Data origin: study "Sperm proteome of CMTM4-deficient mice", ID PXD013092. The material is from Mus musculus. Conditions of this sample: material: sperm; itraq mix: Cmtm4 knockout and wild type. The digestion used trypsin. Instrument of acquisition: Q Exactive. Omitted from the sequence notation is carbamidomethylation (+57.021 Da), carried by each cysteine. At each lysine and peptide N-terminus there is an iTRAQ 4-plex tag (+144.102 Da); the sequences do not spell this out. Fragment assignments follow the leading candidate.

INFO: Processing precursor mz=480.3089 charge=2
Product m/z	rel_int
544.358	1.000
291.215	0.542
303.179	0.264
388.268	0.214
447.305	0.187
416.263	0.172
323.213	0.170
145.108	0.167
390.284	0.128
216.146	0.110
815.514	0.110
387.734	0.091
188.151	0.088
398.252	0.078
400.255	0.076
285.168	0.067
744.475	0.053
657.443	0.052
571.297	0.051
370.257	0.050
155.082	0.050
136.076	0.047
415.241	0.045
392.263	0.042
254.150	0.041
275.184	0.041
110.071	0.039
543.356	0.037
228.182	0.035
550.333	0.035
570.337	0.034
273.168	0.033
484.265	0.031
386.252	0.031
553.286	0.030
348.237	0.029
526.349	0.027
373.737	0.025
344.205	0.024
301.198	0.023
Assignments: 291.215 is y(1); 390.284 is y(2); 447.305 is y(3); 544.358 is y(4); 657.443 is y(5); 744.475 is y(6); 216.146 is b(1); 303.179 is b(2); 416.263 is b(3); 570.337 is b(5); 526.349 is y(4)-H2O; 285.168 is b(2)-H2O; 398.252 is b(3)-H2O; 188.151 is a(1); 275.184 is a(2); 388.268 is a(3); 155.082 is internal PG; 254.150 is internal PGV; 145.108 is intact tag
Best candidate: ASLPGVK
Conf.: firm, 99%
Chemical formula: C38[13C]6H78N10[15N]2O11
Calculated mass: 958.6055 Da
Precursor mass error: -2.3 ppm
Bond coverage: 6 of 6
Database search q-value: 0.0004
Protein's organism: Mus musculus
Order taken from the database: none